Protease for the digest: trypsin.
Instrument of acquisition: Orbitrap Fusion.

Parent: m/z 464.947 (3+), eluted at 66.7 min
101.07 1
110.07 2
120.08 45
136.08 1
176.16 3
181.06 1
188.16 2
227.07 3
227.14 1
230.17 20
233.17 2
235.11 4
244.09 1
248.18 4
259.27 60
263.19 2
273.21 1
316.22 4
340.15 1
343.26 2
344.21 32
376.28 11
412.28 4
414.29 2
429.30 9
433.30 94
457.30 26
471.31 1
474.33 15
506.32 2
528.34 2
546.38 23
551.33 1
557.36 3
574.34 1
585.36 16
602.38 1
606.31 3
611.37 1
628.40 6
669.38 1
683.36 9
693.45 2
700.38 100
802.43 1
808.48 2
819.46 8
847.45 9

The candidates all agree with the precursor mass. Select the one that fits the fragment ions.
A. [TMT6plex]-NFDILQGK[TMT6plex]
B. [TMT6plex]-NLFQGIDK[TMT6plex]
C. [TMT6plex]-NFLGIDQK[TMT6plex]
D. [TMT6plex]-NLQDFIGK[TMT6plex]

It is D, [TMT6plex]-NLQDFIGK[TMT6plex]. The counts of b and y ions that match are 4 for A, 3 for B, 2 for C and 10 for D.

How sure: confident, 99%
Ions assigned: {"b4+": 700.38, "y2+": 433.30, "Imm-F": 120.08, "b1+": 344.21, "b2+": 457.30, "y3+": 546.38, "cleaved tag": 230.17, "b3+": 585.36, "y1+": 376.28, "a2+": 429.30, "b5+": 847.45, "b4-NH3+": 683.36, "a5+": 819.46, "a1+": 316.22, "a3+": 557.36, "y4+": 693.45, "y5+": 808.48, "internal QD": 244.09, "Imm-Q": 101.07}